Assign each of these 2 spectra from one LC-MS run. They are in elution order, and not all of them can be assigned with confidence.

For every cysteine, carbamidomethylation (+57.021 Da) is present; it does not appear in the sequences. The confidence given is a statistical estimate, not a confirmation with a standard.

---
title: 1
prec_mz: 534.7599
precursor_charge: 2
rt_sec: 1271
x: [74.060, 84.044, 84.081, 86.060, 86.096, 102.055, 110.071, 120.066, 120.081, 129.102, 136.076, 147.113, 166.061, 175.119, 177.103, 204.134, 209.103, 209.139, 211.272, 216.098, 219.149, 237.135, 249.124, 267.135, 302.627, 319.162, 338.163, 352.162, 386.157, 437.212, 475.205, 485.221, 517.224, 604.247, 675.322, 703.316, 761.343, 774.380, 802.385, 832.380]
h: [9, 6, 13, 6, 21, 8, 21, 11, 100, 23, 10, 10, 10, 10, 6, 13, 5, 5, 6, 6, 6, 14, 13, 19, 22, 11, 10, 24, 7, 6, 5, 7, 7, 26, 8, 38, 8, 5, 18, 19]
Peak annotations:
mz,ion
175.119,y1+ +R
761.343,y7+
832.380,y8+ +A
485.221,y9++ +H
237.135,b2+ +VH
209.139,a2+
84.044,E-H2O immonium
86.096,L/I immonium
102.055,E immonium
110.071,H immonium
Peptide call: VHAGEDDLGR (moderate)
Measured neutral mass: 1067.505 Da

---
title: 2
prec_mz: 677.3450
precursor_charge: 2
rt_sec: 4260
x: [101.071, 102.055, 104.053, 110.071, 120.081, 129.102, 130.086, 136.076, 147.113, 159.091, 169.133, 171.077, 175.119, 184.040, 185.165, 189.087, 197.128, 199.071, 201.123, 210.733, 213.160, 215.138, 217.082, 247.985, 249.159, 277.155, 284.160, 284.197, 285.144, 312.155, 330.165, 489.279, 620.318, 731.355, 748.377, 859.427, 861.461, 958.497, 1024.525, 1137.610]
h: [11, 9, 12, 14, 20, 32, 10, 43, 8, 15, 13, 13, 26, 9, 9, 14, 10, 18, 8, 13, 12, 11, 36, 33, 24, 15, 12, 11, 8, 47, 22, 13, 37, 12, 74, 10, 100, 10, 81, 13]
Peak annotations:
mz,ion
175.119,y1+ +R
489.279,y4+ +NSL
620.318,y5+ +M
748.377,y6+ +Q
861.461,y7+ +L
1024.525,y8+ +Y
1137.610,y9+ +L
217.082,b2+ +N(deam)T
330.165,b3+ +L
731.355,y6-NH3+
199.071,b2-H2O+
312.155,b3-H2O+
189.087,a2+
197.128,internal TL-H2O
201.123,internal SL
215.138,internal TL
249.159,internal LY-CO
277.155,internal LY
101.071,Q immonium
104.053,M immonium
136.076,Y immonium
Peptide call: N(deam)TLYLQMNSLR (very high)
Chemical formula: C58H96N16O19S
Measured neutral mass: 1352.675 Da

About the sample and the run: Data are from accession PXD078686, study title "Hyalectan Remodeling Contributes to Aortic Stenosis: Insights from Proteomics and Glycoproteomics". Source organism: Homo sapiens. Proteolysis was carried out with trypsin. Recorded with HCD fragmentation (instrument: Q Exactive HF).